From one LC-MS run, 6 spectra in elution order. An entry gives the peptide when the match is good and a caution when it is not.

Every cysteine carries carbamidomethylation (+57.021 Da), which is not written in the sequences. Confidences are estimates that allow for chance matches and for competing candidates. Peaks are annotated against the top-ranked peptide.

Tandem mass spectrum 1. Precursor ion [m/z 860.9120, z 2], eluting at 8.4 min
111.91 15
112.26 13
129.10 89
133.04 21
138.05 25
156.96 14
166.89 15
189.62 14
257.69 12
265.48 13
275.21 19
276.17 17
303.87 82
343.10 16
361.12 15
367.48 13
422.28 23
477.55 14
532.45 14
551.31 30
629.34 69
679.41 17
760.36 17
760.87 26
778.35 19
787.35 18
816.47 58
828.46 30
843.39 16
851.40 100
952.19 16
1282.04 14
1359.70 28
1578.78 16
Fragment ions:
y(2)	275.21
y(3)	422.28
y(4)	551.31
y(5)	679.41
y(6)	816.47
y(11)	1359.70
y(12)(2+)	760.36
b(3)	361.12
b(13)(2+)	787.35
y(1)-H2O	129.10
b(3)-H2O	343.10
b(13)-H2O(2+)	778.35
precursor-H2O(2+)	851.40
immonium C(cam)	133.04
y(12)(2+) iso1	760.87
Top candidate: EACSNENVHKEFKK via the M+1 peak - 99%
Intensity explained: 54% | Taxon: Homo sapiens

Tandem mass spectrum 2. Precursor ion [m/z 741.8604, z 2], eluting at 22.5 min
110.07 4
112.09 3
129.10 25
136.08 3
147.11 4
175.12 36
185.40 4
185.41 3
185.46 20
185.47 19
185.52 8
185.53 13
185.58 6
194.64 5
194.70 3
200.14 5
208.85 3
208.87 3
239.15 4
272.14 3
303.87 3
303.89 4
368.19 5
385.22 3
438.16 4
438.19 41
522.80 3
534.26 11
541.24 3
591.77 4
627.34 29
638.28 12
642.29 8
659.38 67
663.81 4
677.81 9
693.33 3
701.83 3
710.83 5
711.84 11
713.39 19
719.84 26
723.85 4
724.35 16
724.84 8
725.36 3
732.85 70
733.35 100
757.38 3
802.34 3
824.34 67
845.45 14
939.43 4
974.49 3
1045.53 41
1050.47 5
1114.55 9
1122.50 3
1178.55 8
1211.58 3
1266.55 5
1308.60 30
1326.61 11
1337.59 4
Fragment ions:
y(1)	175.12
y(6)	659.38
y(8)	845.45
y(9)	974.49
y(10)	1045.53
y(11)(2+)	591.77
y(12)(2+)	642.29
y(13)(2+)	677.81
b(2)	200.14
b(4)	438.19
b(6)	638.28
b(8)	824.34
b(11)(2+)	541.24
b(13)	1308.60
y(2)-NH3	272.14
y(3)-NH3	385.22
y(7)-NH3	757.38
y(12)-NH3	1266.55
y(13)-NH3	1337.59
precursor-H2O(2+)	732.85
precursor-NH3(2+)	733.35
immonium R-NH3	112.09
Top candidate: KATDAEADVASLNR with a sodium ion in place of a proton (+21.982 Da) (unlocalised) - 90%

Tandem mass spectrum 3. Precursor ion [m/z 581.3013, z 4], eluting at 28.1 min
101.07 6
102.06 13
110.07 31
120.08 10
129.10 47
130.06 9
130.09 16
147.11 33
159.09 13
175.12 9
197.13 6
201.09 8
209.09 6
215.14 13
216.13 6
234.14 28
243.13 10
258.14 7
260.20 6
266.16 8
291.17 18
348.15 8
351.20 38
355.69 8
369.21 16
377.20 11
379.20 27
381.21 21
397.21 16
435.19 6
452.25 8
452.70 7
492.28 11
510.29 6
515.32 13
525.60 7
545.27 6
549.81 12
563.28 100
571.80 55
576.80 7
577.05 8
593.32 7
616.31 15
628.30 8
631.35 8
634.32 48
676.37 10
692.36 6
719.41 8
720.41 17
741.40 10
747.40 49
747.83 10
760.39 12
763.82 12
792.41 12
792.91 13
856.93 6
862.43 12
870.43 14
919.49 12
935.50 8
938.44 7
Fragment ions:
y(1)	147.11
y(3)	377.20
y(4)	563.28
y(5)	676.37
y(6)	747.40
y(7)	862.43
y(10)(2+)	628.30
y(11)(2+)	692.36
y(13)(2+)	792.41
y(14)(2+)	856.93
b(2)	266.16
b(13)(3+)	525.60
y(1)-H2O	129.10
y(1)-NH3	130.09
y(2)-H2O	258.14
y(4)-H2O	545.27
b(10)-H2O(2+)	593.32
precursor-NH3(4+)	576.80
immonium Q	101.07
immonium E	102.06
immonium H	110.07
immonium W	159.09
precursor-NH3(4+) iso1	577.05
y(13)(2+) iso1	792.91
Top candidate: HKTELESLKHQQDALWTEK via the M+1 peak - 99%
Intensity explained: 43% | Taxon: Homo sapiens

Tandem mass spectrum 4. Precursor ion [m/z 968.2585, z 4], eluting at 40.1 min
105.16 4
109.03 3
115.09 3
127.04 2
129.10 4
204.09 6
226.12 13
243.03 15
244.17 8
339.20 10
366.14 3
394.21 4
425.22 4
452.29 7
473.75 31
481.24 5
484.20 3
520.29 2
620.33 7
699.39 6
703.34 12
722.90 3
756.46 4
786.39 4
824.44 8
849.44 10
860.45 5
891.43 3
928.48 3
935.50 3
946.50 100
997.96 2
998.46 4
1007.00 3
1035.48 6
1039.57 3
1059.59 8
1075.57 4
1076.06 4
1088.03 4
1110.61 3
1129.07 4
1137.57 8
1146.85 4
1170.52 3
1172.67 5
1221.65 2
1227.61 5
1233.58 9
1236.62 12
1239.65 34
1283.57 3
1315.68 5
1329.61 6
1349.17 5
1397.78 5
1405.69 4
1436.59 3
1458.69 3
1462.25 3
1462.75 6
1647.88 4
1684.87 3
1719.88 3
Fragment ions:
y(2)	244.17
y(7)	849.44
y(7)(2+)	425.22
y(8)	946.50
y(8)(2+)	473.75
y(9)	1059.59
y(10)	1172.67
y(12)	1397.78
y(12)(2+)	699.39
y(21)(2+)	1075.57
y(26)(2+)	1315.68
b(7)	756.46
b(10)	1039.57
b(10)(2+)	520.29
b(11)	1110.61
b(12)	1239.65
b(12)(2+)	620.33
b(17)	1719.88
b(17)(2+)	860.45
b(24)(2+)	1137.57
b(26)(2+)	1236.62
b(28)(2+)	1349.17
b(29)(2+)	1405.69
b(30)(2+)	1462.25
y(1)-H2O	129.10
y(8)-H2O	928.48
b(12)-H2O	1221.65
b(24)-NH3(2+)	1129.07
b(26)-H2O(2+)	1227.61
internal PQ	226.12
internal PQL	339.20
internal PPQA	394.21
internal PQLL	452.29
internal PPQAS	481.24
internal PADAE	484.20
internal PPIEEH	703.34
b(30)(2+) iso1	1462.75
Top candidate: LKVKEASPADAEPPQASPGQGAGSPTPQLLPPIEEHPK via the M+1 peak - 90%
Intensity explained: 76% | Taxon: Homo sapiens

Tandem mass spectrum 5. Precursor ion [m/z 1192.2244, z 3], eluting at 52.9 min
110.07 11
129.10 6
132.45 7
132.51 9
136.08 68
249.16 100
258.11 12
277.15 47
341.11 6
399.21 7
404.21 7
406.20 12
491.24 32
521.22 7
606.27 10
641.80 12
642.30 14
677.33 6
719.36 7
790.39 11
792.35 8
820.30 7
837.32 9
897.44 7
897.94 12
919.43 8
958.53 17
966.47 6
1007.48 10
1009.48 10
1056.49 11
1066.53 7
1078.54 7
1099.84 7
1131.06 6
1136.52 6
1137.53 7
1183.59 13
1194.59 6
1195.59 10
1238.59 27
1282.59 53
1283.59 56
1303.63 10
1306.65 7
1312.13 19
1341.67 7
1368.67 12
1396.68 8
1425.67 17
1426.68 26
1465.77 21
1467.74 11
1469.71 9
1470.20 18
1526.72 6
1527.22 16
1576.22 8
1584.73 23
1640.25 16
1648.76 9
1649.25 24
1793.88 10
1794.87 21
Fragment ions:
y(3)	404.21
y(4)	491.24
y(5)	606.27
y(6)	719.36
y(7)	790.39
y(8)	919.43
y(9)	1056.49
y(11)	1282.59
y(11)(2+)	641.80
y(16)	1793.88
y(16)(2+)	897.44
y(18)(2+)	1009.48
y(22)(2+)	1238.59
y(23)(2+)	1312.13
y(24)(2+)	1368.67
y(26)(2+)	1469.71
y(27)(2+)	1526.72
y(29)(2+)	1648.76
b(2)	277.15
b(3)	406.20
b(4)	521.22
b(7)	837.32
b(29)(2+)	1649.25
y(2)-H2O	258.11
y(23)-NH3(2+)	1303.63
b(7)-NH3	820.30
b(20)-NH3(2+)	1137.53
b(28)-H2O(2+)	1576.22
b(29)-H2O(2+)	1640.25
a(2)	249.16
internal PMVA	399.21
immonium H	110.07
immonium Y	136.08
y(11)(2+) iso1	642.30
y(16)(2+) iso1	897.94
y(11) iso1	1283.59
y(26)(2+) iso1	1470.20
y(27)(2+) iso1	1527.22
y(16) iso1	1794.87
Top candidate: YLEDNSDLFSEQ(+0.98)LSHPMVAIPEHEALDSKEQ via the M+2 peak - 60%; else YLEDNSDLFSEQLSHPMVAIPEHEALDSKEQ via the M+3 peak - 30%
Taxon: Homo sapiens

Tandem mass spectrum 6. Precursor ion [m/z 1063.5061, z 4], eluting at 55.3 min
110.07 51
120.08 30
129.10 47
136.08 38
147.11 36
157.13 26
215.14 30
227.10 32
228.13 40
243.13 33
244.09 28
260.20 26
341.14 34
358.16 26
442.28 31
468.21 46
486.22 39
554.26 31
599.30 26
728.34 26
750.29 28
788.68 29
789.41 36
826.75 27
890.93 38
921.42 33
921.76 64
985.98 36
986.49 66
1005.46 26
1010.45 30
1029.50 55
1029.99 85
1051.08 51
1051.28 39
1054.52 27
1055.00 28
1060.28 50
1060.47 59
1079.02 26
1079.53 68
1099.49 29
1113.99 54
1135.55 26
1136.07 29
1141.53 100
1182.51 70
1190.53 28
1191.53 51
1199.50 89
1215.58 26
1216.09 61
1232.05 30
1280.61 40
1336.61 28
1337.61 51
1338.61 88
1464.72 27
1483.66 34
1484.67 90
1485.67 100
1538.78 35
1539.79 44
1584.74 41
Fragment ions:
y(1)	147.11
y(2)	260.20
y(16)(2+)	985.98
y(17)(2+)	1029.50
y(18)(2+)	1079.02
y(20)(2+)	1215.58
b(2)	243.13
b(4)	486.22
b(5)	599.30
b(6)	728.34
y(1)-H2O	129.10
b(4)-H2O	468.21
a(2)	215.14
immonium H	110.07
immonium Y	136.08
y(16)(2+) iso1	986.49
y(17)(2+) iso1	1029.99
y(18)(2+) iso1	1079.53
Top candidate: ELQDIEVPESYSGELECIVSPENIEGKWYHNDVELK via the M+3 peak - 85%
Intensity explained: 28% | Taxon: Homo sapiens

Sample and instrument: Organism of origin: Homo sapiens. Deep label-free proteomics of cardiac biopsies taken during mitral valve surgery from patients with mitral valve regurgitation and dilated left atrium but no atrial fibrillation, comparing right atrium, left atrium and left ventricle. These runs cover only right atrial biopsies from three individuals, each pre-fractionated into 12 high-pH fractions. Sample details: material: right atrium biopsy; clinical group: mitral valve regurgitation; fraction: 11. The protease used was trypsin. Instrument = Q Exactive; fragmentation = HCD.